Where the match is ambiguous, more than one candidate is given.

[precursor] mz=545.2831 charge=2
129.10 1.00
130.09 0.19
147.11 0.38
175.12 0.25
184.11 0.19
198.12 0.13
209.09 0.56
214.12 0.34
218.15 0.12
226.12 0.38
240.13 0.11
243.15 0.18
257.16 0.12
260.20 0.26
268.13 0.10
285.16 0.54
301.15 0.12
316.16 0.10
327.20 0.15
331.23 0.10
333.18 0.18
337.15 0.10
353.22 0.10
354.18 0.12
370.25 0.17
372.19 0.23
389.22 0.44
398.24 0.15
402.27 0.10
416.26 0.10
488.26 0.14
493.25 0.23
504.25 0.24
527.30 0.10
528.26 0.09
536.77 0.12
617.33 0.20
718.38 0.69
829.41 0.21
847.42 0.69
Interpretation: NKETLDGNAK [0.99]
Mods: none; Matched intensity: 55%; Cleavages seen: 8 of 9; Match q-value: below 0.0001; Precursor neutral mass: 1088.552 Da; Residues the ladder does not order: G7-N8
Peak labels: y1-18 = 129.10, y1-17 = 130.09, y1 = 147.11, y2 = 218.15, b2-17 = 226.12, b2 = 243.15, b3-18 = 354.18, b3 = 372.19, y4 = 389.22, y9^2 = 488.26, y5 = 504.25, precursor-17^2 = 536.77, y6 = 617.33, y7 = 718.38, y8-18 = 829.41, y8 = 847.42

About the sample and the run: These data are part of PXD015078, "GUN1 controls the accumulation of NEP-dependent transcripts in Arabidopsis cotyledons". In terms of species, the sample is from Arabidopsis thaliana. The sample: strain: Col-0; genotype: wild type; material: seedlings (cotyledons); treatment: lincomycin; time: 6 days after sowing; extract: soluble protein fraction. The protease here was trypsin. Run on Q Exactive.